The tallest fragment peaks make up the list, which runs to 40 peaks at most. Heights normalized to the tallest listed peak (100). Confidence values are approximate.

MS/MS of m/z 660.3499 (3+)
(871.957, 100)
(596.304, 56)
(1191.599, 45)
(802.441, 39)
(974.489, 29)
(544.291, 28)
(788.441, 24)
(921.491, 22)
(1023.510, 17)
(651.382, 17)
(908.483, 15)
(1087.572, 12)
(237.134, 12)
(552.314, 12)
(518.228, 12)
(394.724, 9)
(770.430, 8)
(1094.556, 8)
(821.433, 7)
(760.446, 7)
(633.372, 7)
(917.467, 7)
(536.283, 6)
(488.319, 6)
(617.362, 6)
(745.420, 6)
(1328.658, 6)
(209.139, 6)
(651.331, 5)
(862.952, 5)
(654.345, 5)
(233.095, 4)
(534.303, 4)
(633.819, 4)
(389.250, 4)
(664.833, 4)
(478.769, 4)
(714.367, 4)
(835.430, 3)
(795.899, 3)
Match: HVTTIVHPADYQEVLTR
Match confidence: near certain
Alternative assignments: none in contention
Molecular formula: C88H139N25O27; Precursor mass error: +0.3 ppm; Share of listed intensity explained: 75%; Backbone bonds with an ion: 13 of 16; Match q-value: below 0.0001; Measured neutral mass: 1978.028 Da; Stretches of unproven order: T4-I5, L15-R17
Annotation:
389.25: y3
488.32: y4
617.36: y5
745.42: y6
908.48: y7
1023.51: y8
1094.56: y9
1191.60: y10
596.30: y10 2+
1328.66: y11
664.83: y11 2+
714.37: y12 2+
821.43: y14 2+
871.96: y15 2+
921.49: y16 2+
237.13: b2
552.31: b5
651.38: b6
788.44: b7
394.72: b7 2+
478.77: b9 2+
536.28: b10 2+
795.90: b14 2+
862.95: y15-H2O 2+
534.30: b5-H2O
633.37: b6-H2O
770.43: b7-H2O
209.14: a2
760.45: a7
654.35: prec-H2O 3+

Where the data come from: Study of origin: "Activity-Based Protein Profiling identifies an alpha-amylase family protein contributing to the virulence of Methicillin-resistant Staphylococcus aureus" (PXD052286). The sample was taken from Staphylococcus aureus. Live cells labelled with biotinylated probes (2 µM) or DMSO, lysed in RIPA, streptavidin enrichment, on-bead trypsin digestion, C18 cleanup; nanoLC C18 60 min gradient, Orbitrap Exploris 480 DDA Top20; Proteome Discoverer 2.5. Proteins were proteolysed with trypsin. Which fragmentation method? CID.